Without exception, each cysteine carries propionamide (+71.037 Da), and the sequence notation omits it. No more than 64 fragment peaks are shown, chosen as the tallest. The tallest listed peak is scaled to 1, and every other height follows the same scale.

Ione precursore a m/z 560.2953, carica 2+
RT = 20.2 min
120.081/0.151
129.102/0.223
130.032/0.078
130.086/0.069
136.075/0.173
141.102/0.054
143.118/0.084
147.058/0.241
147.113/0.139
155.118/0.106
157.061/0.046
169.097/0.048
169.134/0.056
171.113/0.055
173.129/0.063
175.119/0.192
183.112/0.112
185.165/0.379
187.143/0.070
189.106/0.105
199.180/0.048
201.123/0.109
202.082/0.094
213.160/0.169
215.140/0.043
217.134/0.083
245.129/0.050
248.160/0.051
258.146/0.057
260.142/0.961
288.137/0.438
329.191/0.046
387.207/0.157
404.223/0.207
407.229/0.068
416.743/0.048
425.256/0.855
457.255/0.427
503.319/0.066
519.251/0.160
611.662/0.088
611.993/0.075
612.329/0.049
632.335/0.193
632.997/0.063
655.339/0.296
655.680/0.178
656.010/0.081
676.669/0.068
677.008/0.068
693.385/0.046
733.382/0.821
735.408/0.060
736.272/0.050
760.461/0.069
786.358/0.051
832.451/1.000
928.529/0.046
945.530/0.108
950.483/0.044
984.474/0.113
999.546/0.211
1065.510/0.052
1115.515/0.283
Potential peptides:
- CLVTLDTQR (99%)
Modifications: only the fixed ones; Elemental formula: C46H82N14O16S; Backbone bonds with an ion: 7 of 8; Measured neutral mass: 1118.576 Da
Assigned peaks: 175.119 -> y1, 404.223 -> y3, 519.251 -> y4, 632.335 -> y5, 733.382 -> y6, 832.451 -> y7, 945.530 -> y8, 288.137 -> b2, 387.207 -> b3, 147.058 -> a1, 260.142 -> a2, 173.129 -> VT-CO internal, 183.112 -> VT-H2O internal, 185.165 -> LV-CO internal, 187.143 -> TL-CO internal, 201.123 -> VT internal, 213.160 -> LV internal, 215.140 -> TL internal

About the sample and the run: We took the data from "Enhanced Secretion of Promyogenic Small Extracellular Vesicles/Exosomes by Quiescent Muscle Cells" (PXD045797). The origin of the sample is Mus musculus. The study asks how small extracellular vesicles (exosomes) secreted by C2C12 muscle cells differ between cell states: proliferating myoblasts, quiescent (G0) myoblasts and differentiated myotubes. Exosomes were purified by ultracentrifugation and profiled by LC-MS/MS proteomics. The sample was digested using trypsin. Peptides were fragmented with HCD and the spectra were recorded on Orbitrap Exploris 240.